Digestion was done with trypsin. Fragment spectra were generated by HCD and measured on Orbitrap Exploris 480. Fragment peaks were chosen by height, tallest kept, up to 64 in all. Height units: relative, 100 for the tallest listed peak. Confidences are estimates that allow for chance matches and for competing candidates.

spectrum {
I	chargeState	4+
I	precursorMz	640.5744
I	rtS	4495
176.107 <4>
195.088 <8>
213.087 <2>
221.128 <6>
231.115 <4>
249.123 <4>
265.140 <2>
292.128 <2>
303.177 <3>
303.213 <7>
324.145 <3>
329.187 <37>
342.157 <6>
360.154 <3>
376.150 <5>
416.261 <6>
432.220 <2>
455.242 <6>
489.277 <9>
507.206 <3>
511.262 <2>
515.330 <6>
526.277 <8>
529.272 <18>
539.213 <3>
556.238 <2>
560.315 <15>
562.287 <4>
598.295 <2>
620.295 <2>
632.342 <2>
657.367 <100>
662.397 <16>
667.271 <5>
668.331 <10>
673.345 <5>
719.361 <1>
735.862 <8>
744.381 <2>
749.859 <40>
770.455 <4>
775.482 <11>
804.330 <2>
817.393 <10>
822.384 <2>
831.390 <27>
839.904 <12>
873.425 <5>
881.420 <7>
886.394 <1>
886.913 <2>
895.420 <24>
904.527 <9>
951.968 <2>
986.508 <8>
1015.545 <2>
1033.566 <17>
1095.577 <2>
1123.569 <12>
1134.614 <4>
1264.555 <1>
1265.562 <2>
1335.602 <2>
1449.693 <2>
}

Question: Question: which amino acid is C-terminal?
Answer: Lysine (K).

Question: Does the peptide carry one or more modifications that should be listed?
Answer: No.

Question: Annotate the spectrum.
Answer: {"b2": 195.088, "int. PD": 213.087, "int. YQ": 292.128, "y2": 303.213, "b3-H2O": 324.145, "y6++": 329.187, "b3": 342.157, "int. PDY": 376.150, "b4": 455.242, "y4": 489.277, "int. PAADR": 511.262, "b5": 526.277, "int. PDYY": 539.213, "y5": 560.315, "b10++": 562.287, "y6": 657.367, "int. PDYYQ": 667.271, "b12++": 668.331, "b6": 673.345, "b7": 744.381, "b13++": 749.859, "y7": 770.455, "b14-H2O++": 822.384, "b14++": 831.390, "b8": 873.425, "b15-NH3++": 886.913, "b15++": 895.420, "b16++": 951.968, "b9": 986.508, "a10": 1095.577, "b10": 1123.569}

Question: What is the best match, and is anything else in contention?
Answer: HGFLAFAEIHPDYYQIPAADRK
Confidence in the match: almost certain, 99%

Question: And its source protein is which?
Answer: Ribonuclease E (rne, A1B6A5), residues 66 to 87.

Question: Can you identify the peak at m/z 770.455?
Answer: The identity of the m/z 770.455 peak is y7: the last 7 residues (IPAADRK), charge 1+.

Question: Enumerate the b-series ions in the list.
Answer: b2, b3, b4, b5, b6, b7, b8, b9, b10, b12, b13, b14, b15 and b16.